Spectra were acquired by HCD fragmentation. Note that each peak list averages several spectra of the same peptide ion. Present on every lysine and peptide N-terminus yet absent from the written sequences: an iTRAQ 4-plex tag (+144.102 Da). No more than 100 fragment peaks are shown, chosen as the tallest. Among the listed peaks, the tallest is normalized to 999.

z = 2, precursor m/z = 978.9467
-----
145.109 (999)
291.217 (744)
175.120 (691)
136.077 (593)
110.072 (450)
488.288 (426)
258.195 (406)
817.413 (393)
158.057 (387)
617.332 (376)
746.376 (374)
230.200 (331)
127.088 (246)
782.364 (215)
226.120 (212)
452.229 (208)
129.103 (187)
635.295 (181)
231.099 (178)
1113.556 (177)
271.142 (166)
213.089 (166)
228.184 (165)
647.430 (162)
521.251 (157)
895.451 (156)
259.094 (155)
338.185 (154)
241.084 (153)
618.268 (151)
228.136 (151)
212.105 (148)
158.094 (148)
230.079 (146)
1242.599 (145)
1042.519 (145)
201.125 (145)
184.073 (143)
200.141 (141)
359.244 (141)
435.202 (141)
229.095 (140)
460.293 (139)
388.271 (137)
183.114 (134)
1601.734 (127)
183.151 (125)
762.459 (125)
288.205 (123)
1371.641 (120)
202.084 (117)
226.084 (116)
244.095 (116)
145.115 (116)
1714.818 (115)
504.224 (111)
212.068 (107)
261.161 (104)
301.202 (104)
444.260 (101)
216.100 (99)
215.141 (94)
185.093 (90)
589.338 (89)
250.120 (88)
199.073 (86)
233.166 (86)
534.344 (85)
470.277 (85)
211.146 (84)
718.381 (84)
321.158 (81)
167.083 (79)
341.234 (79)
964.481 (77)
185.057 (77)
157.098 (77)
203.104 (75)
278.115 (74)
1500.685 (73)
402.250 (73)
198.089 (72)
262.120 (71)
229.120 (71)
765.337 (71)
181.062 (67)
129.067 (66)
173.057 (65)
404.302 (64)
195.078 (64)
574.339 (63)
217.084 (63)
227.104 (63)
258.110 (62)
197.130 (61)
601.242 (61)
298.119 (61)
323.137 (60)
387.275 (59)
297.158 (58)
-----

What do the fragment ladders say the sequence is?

The precursor's neutral mass is 1955.879 Da, given m/z 978.9467 and charge 2+.

Series: y; read from: C-terminus; start: water plus a proton (19.018):
y1 175.120: +156.102 = R
y2 338.185: +163.065 = Y
y3 452.229: +114.044 = N
From the last y ion up to MH+: 1504.66 = residues left unassigned

In the b series, reading runs from the N-terminus and begins at a proton (1.007):
b1 258.195: +257.188 = L/I with the terminal +144.10
b2 359.244: +101.049 = T
b3 488.288: +129.044 = E
b4 617.332: +129.044 = E
b5 746.376: +129.044 = E
b6 817.413: +71.037 = A
b7 964.481: +147.068 = F

Given the precursor mass, the b ion at 964.481 and the y ion at 452.229 break bonds that are 541.18 apart: residues left unassigned

Result: LTEEEAF{541.18}NYR, incomplete where a mass is shown. L = Leu or Ile.

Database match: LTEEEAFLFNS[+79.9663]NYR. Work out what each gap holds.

541.18 Da is LFNS[+79.9663], whose residues add up to 541.194.
Whole peptide: calculated 1955.879 Da, measured 1955.879.

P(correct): 0.99
Ions assigned: immonium Y 136.077, cleaved tag 145.109, y1-NH3 158.094, y1 175.120, a1 230.200, b1 258.195, y2-NH3 321.158, y2 338.185, b2-H2O 341.234, b2 359.244, y3-NH3 435.202, y3 452.229, a3 460.293, b3-H2O 470.277, b3 488.288, y4-H3PO4 521.251, a4 589.338, b4 617.332, y5-H3PO4 635.295, a5 718.381, b5 746.376, y6-H3PO4 782.364, b6 817.413, y7-H3PO4 895.451, b7 964.481, y8-H3PO4 1042.519, y9-H3PO4 1113.556, y10-H3PO4 1242.599, y11-H3PO4 1371.641, y12-H3PO4 1500.685